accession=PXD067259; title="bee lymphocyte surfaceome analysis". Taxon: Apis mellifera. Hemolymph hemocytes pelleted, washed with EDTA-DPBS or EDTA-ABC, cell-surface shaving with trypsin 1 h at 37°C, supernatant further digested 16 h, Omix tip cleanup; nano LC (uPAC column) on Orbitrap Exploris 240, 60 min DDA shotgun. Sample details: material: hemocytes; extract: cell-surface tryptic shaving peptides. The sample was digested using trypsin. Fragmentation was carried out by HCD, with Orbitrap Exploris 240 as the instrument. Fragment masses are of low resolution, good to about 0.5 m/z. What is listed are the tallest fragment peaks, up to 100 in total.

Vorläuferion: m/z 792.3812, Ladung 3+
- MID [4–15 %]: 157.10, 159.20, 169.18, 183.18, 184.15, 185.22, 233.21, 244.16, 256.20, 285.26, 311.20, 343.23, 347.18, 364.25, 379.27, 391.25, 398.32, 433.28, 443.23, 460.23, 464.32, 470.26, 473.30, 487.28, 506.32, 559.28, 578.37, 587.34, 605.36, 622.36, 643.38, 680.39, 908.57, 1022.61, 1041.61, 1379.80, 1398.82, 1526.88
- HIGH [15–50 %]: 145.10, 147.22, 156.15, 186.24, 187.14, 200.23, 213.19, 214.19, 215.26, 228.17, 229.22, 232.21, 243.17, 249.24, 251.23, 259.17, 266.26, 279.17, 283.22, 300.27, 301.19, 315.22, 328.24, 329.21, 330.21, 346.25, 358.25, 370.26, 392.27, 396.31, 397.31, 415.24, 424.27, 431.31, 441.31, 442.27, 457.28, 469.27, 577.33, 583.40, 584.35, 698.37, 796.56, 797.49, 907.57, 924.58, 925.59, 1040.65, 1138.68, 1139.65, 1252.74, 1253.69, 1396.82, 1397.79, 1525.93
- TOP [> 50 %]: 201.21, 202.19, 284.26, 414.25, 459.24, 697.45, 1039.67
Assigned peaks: 147.22: y1 +K; 284.26: y2 +H; 397.31: y3 +L; 583.40: y4 +W; 697.45: y5 +N; 796.56: y6 +V; 924.58: y7 +Q; 1039.67: y8 +D; 1138.68: y9 +V; 1252.74: y10 +N; 1396.82: y12 +GS; 1525.93: y13 +E; 145.10: b2 +SG; 232.21: b3 +S; 346.25: b4 +N; 459.24: b5 +L; 622.36: b6 +Y; 266.26: y2-H2O; 379.27: y3-H2O; 680.39: y5-NH3; 907.57: y7-NH3; 1022.61: y8-NH3; 214.19: b3-H2O; 328.24: b4-H2O; 441.31: b5-H2O; 442.27: b5-NH3; 605.36: b6-NH3; 431.31: a5; 159.20: imm W; 398.32: y3 13C; 443.23: b5-NH3 13C; 460.23: b5 13C; 584.35: y4 13C; 698.37: y5 13C; 797.49: y6 13C; 908.57: y7-NH3 13C; 925.59: y7 13C; 1040.65: y8 13C; 1139.65: y9 13C; 1253.69: y10 13C; 1397.79: y12 13C; 1526.88: y13 13C
Possible peptides:
1. SGSNLYDIEGSNVDQVNWLHK: 99%
Mods: none
Error: +1.2 ppm
Share of listed intensity explained: 51%
Specificity: one end was not made by the enzyme